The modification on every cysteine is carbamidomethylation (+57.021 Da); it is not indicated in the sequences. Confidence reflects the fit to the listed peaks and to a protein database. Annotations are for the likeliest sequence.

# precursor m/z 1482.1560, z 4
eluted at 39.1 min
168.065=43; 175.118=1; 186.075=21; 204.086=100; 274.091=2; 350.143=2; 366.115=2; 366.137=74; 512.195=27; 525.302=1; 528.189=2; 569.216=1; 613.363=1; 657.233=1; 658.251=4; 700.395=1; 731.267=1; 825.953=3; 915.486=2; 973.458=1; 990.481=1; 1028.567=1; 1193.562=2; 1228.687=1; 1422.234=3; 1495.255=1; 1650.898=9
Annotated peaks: 175.118 = y1+ +R, 613.363 = y5+, 700.395 = y6+ +S, 915.486 = y8+ +TN, 1028.567 = y9+ +L, 1228.687 = y11+ +TV, 1650.898 = y15+, 825.953 = y15++, 990.481 = b9+, 973.458 = b9-NH3+, 168.065 = HexNAc-2H2O oxonium, 186.075 = HexNAc-H2O oxonium, 204.086 = HexNAc oxonium, 274.091 = NeuAc-H2O oxonium, 366.137 = HexHexNAc oxonium, 512.195 = HexHexNAcFuc oxonium, 528.189 = Hex2HexNAc oxonium, 657.233 = HexHexNAcNeuAc oxonium, 1422.234 = Y1++, 1495.255 = Y1+Fuc++, 525.302 = int. PITNV
Top hit: SNYTPITNVPPEVTVLTNSPVELR carrying about 3285 Da of N-glycan of unsettled composition
Reliability: probable, 90%
Runners-up: none in contention
Neutral mass: 5924.595 Da

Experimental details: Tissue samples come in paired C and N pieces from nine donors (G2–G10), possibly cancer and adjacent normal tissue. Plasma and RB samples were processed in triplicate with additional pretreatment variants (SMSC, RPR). Protein digestion was performed with trypsin. The experiment used HCD for fragmentation.